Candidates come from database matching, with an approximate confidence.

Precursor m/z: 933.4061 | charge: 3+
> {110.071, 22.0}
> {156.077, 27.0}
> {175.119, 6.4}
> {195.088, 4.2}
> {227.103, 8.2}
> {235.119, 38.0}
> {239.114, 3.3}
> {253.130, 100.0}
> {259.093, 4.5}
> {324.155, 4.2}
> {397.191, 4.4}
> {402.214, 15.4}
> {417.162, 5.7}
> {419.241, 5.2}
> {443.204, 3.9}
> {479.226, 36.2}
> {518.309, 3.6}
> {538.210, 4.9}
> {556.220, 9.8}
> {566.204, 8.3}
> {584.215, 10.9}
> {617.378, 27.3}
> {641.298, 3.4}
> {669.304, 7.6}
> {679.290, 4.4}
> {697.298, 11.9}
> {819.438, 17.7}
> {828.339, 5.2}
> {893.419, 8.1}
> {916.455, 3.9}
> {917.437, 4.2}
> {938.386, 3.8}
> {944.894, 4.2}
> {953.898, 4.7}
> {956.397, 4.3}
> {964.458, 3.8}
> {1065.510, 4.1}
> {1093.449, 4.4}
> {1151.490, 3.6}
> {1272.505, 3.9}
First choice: EEMGHLMQAEDTSHHTAPMSVPEPH (confidence 90%)
Modified residues: none
Calculated monoisotopic mass: 2797.1894 Da
Error: +2.5 ppm
Explained intensity: 75%
Backbone bonds with an ion: 11 of 24
Species: Homo sapiens
Residues whose order the peaks leave open: M3-H5, A9-H15, P18-V21, P22-E23
Identified fragments: y1 (156.08), y2 (253.13), y4 (479.23), y8 (893.42), y9 (964.46), y10 (1065.51), b2 (259.09), b5 (584.22), b6 (697.30), b7 (828.34), b8 (956.40), y2-H2O (235.12), b5-H2O (566.20), b6-H2O (679.29), b8-H2O (938.39), b21-H2O²⁺ (1151.49), a5 (556.22), a6 (669.30), GH internal (195.09), PE internal (227.10), HT internal (239.11), PEP internal (324.16), AEDT internal (417.16), PMSVPE internal (641.30), imm. H (110.07)

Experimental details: organism=Homo sapiens. Method used for fragmentation: HCD.